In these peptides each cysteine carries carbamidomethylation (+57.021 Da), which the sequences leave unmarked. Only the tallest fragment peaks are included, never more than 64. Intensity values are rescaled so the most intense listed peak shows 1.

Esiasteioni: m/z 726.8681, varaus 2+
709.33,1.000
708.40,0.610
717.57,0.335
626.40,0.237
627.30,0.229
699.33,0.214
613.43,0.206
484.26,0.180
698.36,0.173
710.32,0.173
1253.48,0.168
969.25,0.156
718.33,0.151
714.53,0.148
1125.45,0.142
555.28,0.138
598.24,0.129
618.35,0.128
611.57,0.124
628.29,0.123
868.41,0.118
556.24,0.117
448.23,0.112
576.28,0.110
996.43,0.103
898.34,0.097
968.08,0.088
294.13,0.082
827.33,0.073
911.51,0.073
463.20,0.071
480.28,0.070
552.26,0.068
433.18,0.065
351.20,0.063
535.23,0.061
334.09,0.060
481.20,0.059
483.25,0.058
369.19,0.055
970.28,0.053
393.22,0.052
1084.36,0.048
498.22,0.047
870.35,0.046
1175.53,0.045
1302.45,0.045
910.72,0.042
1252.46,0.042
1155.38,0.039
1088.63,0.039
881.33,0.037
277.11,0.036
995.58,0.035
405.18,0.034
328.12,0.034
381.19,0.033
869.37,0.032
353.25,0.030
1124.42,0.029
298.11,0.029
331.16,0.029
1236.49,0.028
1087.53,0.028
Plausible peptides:
1) AQQEQELAADAFK[Label:2H(4)] | 99%
PTMs: a SILAC label on K13
Molecular formula: C62H93[2H]4N17O23
Error: +1.5 ppm
Share of listed intensity explained: 33%
Bond coverage: 10 of 12
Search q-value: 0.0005
Protein: Glucosidase 2 subunit beta (PRKCSH, P14314)
Taxon: Homo sapiens
Stretches of unproven order: A1-Q2, E6-L7
Peak labels:
- 298.11: y2
- 328.12: b3
- 351.20: y3-18
- 369.19: y3
- 484.26: y4
- 555.28: y5
- 618.35: y11-18(2+)
- 626.40: y6
- 717.57: precursor-18(2+)
- 827.33: b7
- 868.41: y8
- 869.37: y8 13C
- 870.35: a8
- 881.33: b8-17
- 898.34: b8
- 969.25: b9
- 970.28: b9 13C
- 996.43: y9
- 1084.36: b10
- 1125.45: y10
- 1155.38: b11
- 1236.49: y11-17
- 1253.48: y11
- 1302.45: b12

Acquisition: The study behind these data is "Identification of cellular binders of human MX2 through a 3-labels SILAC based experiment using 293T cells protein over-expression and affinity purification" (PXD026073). This sample is of Homo sapiens origin. Conditions of this sample: strain: 293T; material: cell lysate; extract: streptavidin affinity purification. Enzyme used for proteolysis: trypsin. The peptides were measured on LTQ Orbitrap Velos. The fragment scans are low resolution (about ±0.5 m/z).